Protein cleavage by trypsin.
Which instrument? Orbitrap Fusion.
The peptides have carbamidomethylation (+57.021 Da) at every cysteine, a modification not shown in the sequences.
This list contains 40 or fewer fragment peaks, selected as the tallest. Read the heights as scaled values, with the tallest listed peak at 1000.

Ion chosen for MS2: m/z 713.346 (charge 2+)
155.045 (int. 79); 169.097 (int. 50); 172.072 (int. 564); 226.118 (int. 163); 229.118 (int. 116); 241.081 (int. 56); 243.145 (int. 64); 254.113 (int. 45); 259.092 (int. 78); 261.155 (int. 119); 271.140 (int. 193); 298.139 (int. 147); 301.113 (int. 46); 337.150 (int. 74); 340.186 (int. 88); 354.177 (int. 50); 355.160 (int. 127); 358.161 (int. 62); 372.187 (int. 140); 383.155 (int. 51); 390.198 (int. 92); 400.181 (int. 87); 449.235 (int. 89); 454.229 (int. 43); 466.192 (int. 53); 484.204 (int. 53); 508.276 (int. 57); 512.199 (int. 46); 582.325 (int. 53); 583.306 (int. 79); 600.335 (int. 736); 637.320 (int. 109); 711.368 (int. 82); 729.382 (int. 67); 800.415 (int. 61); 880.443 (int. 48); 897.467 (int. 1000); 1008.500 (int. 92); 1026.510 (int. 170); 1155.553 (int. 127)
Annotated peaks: 261.155 is y2 +NK, 390.198 is y3 +E, 600.335 is y5 +PI, 729.382 is y6 +E, 800.415 is y7 +A, 897.467 is y8 +P, 449.235 is y8++, 1026.510 is y9 +E, 1155.553 is y10 +E, 172.072 is b2 +GN, 271.140 is b3 +V, 400.181 is b4 +E, 372.187 is y3-H2O, 582.325 is y5-H2O, 583.306 is y5-NH3, 711.368 is y6-H2O, 880.443 is y8-NH3, 1008.500 is y9-H2O, 155.045 is b2-NH3, 254.113 is b3-NH3, 383.155 is b4-NH3, 512.199 is b5-NH3, 243.145 is a3, 169.097 is internal PA, 229.118 is internal VE, 241.081 is internal EE-H2O, 259.092 is internal EE, 298.139 is internal EPA, 340.186 is internal EPI, 358.161 is internal VEE, 454.229 is internal PIEN, 508.276 is internal PAEPI, 637.320 is internal PAEPIE
Possible sequences:
- GNVEEPAEPIENK (99%)
Calculated monoisotopic mass: 1424.6783 Da
Cleavages seen: 9 of 12
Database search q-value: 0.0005
Residues whose order the peaks leave open: G1-N2, P9-I10, N12-K13